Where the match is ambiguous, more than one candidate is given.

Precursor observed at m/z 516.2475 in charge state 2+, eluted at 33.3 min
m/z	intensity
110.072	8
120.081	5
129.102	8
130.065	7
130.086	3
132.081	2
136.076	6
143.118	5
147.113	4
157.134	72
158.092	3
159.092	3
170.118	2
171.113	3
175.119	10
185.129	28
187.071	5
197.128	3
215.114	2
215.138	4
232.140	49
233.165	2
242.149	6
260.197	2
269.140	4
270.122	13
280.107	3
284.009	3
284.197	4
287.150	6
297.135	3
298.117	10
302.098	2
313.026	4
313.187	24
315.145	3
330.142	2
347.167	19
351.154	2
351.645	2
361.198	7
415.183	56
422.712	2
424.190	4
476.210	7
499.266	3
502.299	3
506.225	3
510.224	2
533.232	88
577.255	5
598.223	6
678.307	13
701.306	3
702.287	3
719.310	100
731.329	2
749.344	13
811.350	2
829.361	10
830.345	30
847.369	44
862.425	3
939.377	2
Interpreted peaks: 175.119 is y(1) +R, 232.140 is y(2) +G, 347.167 is y(3) +D, 476.210 is y(4) +E, 533.232 is y(5) +G, 719.310 is y(6) +W, 847.369 is y(7) +Q, 424.190 is y(7)^2, 185.129 is b(2) +AI, 313.187 is b(3) +Q, 499.266 is b(4) +W, 158.092 is y(1)-NH3, 215.114 is y(2)-NH3, 330.142 is y(3)-NH3, 701.306 is y(6)-H2O, 702.287 is y(6)-NH3, 351.154 is y(6)-H2O^2, 351.645 is y(6)-NH3^2, 829.361 is y(7)-H2O, 830.345 is y(7)-NH3, 415.183 is y(7)-H2O^2, 157.134 is a(2), 187.071 is int GE, 242.149 is int IQ, 287.150 is int QW-CO, 302.098 is int GED, 315.145 is int QW, 159.092 is immonium W
Peptide candidates: {"AIQWGEDGR": "99%"}
Calculated mass: 1030.4832 Da
Error: -2.7 ppm
Matched intensity: 77%
Bond coverage: 7 of 8
From protein: Small ribosomal subunit protein uS9m (MRPS9, P82933)
Location: 137-145
Order not fixed by the main ion series: A1-I2

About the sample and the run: Taxonomy: Homo sapiens. Proteins were digested with trypsin. The fragments were produced by HCD.